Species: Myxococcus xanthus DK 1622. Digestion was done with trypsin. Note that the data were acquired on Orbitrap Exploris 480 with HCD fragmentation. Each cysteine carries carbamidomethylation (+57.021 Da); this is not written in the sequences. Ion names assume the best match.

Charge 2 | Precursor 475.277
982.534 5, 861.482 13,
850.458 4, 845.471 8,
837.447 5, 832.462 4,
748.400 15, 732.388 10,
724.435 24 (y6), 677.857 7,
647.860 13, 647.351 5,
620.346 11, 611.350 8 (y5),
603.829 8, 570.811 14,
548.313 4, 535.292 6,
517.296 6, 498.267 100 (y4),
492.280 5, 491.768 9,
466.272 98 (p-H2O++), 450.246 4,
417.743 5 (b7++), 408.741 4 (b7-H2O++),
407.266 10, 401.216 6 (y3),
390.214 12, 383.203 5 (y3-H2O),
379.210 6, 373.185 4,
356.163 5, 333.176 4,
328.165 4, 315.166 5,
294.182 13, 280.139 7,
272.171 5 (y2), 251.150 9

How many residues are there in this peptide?
8 residues in total.

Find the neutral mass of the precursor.
948.539 Da, where the mass equals 2 times (m/z − 1.00728).

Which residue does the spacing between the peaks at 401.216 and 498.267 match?
The spacing of 97.051 matches proline (P), whose residue mass is 97.053.

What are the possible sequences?
1) QPLIPERP: 99%